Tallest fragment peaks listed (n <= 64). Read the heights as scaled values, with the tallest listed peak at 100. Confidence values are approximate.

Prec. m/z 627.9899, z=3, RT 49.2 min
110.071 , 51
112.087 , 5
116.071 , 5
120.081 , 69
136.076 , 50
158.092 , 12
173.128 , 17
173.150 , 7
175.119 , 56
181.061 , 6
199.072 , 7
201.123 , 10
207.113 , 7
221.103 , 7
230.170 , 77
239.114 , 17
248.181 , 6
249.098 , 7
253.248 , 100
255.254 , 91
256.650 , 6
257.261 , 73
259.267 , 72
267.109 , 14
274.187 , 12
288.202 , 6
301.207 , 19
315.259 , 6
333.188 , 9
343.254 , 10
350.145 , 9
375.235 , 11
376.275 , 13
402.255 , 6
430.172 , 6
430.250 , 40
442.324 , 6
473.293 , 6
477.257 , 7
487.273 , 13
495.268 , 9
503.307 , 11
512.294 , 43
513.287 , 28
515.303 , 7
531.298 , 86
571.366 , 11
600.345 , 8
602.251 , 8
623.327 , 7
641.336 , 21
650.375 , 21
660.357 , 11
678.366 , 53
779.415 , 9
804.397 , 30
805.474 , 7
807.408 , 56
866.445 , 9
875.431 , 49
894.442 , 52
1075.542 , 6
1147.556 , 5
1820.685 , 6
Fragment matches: y1 +R = 175.119, y2 +V = 274.187, y3 +T = 375.235, y4 +H = 512.294, y4++ = 256.650, y5 +E = 641.336, y6 +Y = 804.397, y7 +A = 875.431, y9 +SL = 1075.542, b1 +(+229.16)-A = 301.207, b2 +E = 430.250, b3 +T = 531.298, b4 +F = 678.366, b5 +E = 807.408, b6 +S = 894.442, y1-NH3 = 158.092, y4-NH3 = 495.268, y5-H2O = 623.327, b3-H2O = 513.287, b4-H2O = 660.357, a2 = 402.255, a3 = 503.307, a4 = 650.375, a5 = 779.415, a6 = 866.445, int. SL-CO = 173.128, int. SL = 201.123, int. HT-H2O = 221.103, int. HT = 239.114, int. EH-H2O = 249.098, int. EH = 267.109, int. YEH = 430.172, immonium H = 110.071, immonium R-NH3 = 112.087, immonium F = 120.081, immonium Y = 136.076, cleaved tag = 230.170
Putative peptide: (+229.16)-AETFESLAYEHTVR (confidence 0.99)
Mods: a TMT 6/10/11-plex tag on the N-terminus
Elemental formula: C81[13C]4H129N20[15N]O27
Calculated mass: 1880.9471 Da
Intensity explained: 66%
Cleavages seen: 13 of 13
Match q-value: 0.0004
Protein's organism: Pisum sativum
Observed mass: 1880.948 Da
Stretches of unproven order: none

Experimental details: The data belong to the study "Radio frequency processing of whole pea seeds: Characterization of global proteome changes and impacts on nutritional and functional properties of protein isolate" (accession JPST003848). Species sampled: Lathyrus oleraceus subsp. oleraceus. Sample conditions: material: seed protein isolate. Peptides were produced with trypsin as the protease. The experiment used Q Exactive as its mass spectrometer.